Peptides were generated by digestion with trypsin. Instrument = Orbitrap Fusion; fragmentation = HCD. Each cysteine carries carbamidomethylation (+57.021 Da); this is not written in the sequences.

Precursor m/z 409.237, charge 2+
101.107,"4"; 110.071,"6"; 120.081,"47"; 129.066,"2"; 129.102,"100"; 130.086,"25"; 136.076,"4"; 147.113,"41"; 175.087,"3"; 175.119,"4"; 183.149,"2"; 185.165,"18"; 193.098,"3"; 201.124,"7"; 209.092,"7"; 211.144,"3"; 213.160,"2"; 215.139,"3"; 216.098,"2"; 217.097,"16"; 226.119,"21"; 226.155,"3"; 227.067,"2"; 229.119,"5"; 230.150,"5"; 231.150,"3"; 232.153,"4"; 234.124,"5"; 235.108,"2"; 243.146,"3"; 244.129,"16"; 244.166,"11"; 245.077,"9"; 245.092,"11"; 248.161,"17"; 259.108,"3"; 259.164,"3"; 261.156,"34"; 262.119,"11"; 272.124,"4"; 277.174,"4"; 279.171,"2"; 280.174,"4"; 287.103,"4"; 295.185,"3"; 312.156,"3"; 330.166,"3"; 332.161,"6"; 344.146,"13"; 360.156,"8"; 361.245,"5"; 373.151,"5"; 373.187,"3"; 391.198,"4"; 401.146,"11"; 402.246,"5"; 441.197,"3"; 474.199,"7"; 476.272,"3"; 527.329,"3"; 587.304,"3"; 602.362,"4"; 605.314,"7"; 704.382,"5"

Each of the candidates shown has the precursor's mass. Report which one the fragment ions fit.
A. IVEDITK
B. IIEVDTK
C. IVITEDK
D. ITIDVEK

IVEDITK, labeled A.

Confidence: 0.99
Matched peaks:
y1 +K 147.113
y2 +T 248.161
y3 +I 361.245
y4 +D 476.272
y5 +E 605.314
y6 +V 704.382
b2 +IV 213.160
y1-H2O 129.102
y1-NH3 130.086
y2-H2O 230.150
y5-H2O 587.304
a2 185.165
int DIT-H2O 312.156
int DIT 330.166
int VED 344.146
immonium K 101.107